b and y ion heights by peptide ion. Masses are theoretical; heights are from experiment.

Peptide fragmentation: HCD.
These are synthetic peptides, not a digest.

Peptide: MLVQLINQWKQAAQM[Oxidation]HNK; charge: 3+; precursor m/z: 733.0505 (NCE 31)
245.132, 100 = b2;
863.446, 49 = y14++;
977.010, 39 = y16++;
806.904, 39 = y13++;
927.476, 35 = y15++;
750.362, 25 = y12++;
344.200, 18 = b3;
261.156, 14 = y2;
147.113, 13 = y1;
815.383, 13 = y7;
744.346, 12 = y6;
943.441, 12 = y8;
398.215, 12 = y3;
968.998, 11 = b16++;
1071.536, 11 = y9;
1033.552, 10 = y17++;
472.259, 9 = b4;
536.272, 4 = y9++;
1257.616, 4 = y10;
629.311, 4 = y10++;
545.250, 4 = y4;
585.343, 4 = b5

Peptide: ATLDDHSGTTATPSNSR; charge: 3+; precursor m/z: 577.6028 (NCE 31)
560.279, 100 = y5;
280.643, 37 = y5++;
661.326, 21 = y6;
779.858, 16 = y15++;
173.092, 15 = b2;
463.226, 12 = y4;
999.438, 12 = b10;
732.363, 8 = y7;
331.167, 7 = y6++;
723.316, 6 = y14++;
898.390, 6 = b9;
1070.475, 6 = b11;
500.223, 5 = b10++;
376.194, 4 = y3;
175.119, 3 = y1;
740.321, 3 = b7;
586.265, 3 = b12++;
1078.512, 3 = y11;
1171.523, 3 = b12;
535.741, 2 = b11++;
833.411, 2 = y8;
991.480, 2 = y10;
653.289, 2 = b6;
665.803, 2 = y13++;
262.151, 1 = y2

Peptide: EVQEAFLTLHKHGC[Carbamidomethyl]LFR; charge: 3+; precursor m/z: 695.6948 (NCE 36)
789.382, 100 = y6;
917.477, 60 = y7;
652.324, 49 = y5;
1054.536, 47 = y8;
634.838, 30 = y10++;
527.772, 28 = y8++;
800.432, 27 = y13++;
764.914, 26 = y12++;
691.380, 24 = y11++;
1268.668, 19 = y10;
175.119, 17 = y1;
864.954, 16 = y14++;
1167.620, 14 = y9;
584.314, 13 = y9++;
1168.600, 9 = b10;
229.118, 8 = b2;
357.177, 8 = b3;
395.195, 8 = y6++;
595.302, 7 = y4;
1381.752, 5 = y11;
322.187, 5 = y2;
459.242, 4 = y7++;
928.983, 4 = y15++;
435.271, 4 = y3;
486.219, 2 = b4

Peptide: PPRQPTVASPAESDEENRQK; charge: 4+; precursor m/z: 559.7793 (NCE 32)
651.800, 100 = y11++;
713.686, 62 = y19+++;
695.316, 46 = y12++;
730.834, 38 = y13++;
147.113, 36 = y1;
339.190, 30 = b6++;
503.233, 26 = y8++;
467.759, 25 = b9++;
434.869, 24 = y11+++;
603.273, 23 = y10++;
424.243, 19 = b8++;
776.441, 19 = b7;
567.755, 16 = y9++;
388.724, 14 = b7++;
1005.460, 14 = y8;
554.264, 13 = y15+++;
402.204, 11 = y6++

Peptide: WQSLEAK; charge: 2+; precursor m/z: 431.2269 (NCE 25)
547.309, 100 = y5;
675.367, 48 = y6;
218.150, 42 = y2;
315.145, 22 = b2;
147.113, 9 = y1;
460.277, 8 = y4;
347.193, 5 = y3;
644.304, 3 = b5;
402.177, 3 = b3;
515.261, 2 = b4

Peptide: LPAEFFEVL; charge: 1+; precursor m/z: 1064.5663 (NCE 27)
834.403, 100 = b7;
933.472, 90 = b8;
558.292, 47 = b5;
705.361, 42 = b6;
411.224, 31 = b4;
951.482, 12 = y8;
211.144, 5 = b2;
282.181, 4 = b3;
654.350, 3 = y5;
507.281, 2 = y4;
783.392, 2 = y6;
231.170, 2 = y2;
360.213, 1 = y3;
854.429, 1 = y7;
132.102, 1 = y1

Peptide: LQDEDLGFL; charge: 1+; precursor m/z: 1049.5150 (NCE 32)
918.420, 100 = b8;
601.246, 85 = b5;
771.352, 58 = b7;
714.330, 55 = b6;
242.150, 44 = b2;
357.177, 26 = b3;
486.219, 22 = b4;
449.276, 9 = y4;
336.192, 6 = y3;
808.372, 6 = y7;
564.303, 6 = y5

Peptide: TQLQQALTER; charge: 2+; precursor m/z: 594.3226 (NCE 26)
230.114, 100 = b2;
958.532, 58 = y8;
845.448, 42 = y7;
717.389, 35 = y6;
589.330, 30 = y5;
175.119, 28 = y1;
405.209, 21 = y3;
343.198, 21 = b3;
518.293, 14 = y4;
471.256, 11 = b4;
479.769, 10 = y8++;
304.162, 6 = y2;
543.799, 5 = y9++;
670.352, 4 = b6;
599.315, 4 = b5;
423.227, 3 = y7++